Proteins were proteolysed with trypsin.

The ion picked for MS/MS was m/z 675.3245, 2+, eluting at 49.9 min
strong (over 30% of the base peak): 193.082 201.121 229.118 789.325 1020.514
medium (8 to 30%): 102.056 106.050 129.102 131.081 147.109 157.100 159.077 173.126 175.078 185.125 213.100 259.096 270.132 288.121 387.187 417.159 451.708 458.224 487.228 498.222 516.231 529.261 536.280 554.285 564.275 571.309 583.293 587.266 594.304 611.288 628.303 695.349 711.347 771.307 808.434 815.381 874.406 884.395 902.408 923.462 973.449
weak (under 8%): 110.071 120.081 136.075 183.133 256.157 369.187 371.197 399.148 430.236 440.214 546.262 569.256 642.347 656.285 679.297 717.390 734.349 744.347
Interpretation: SAEEVASDIAALSS
Match confidence: high
PTMs: none | Chemical formula: C55H92N14O25 | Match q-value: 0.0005 | Measured neutral mass: 1348.634 Da | Peptide ends: one end was not made by the enzyme
Peaks accounted for: imm. E = 102.056 | y(1) = 106.050 | a(2) = 131.081 | b(2) = 159.077 | y(2) = 193.082 | b(3) = 288.121 | int. EVAS = 387.187 | b(4)-H2O = 399.148 | b(4) = 417.159 | b(5)-H2O = 498.222 | b(5) = 516.231 | b(6)-H2O = 569.256 | b(6) = 587.266 | b(7)-H2O = 656.285 | b(8)-H2O = 771.307 | b(8) = 789.325 | b(9)-H2O = 884.395 | b(9) = 902.408 | b(10) = 973.449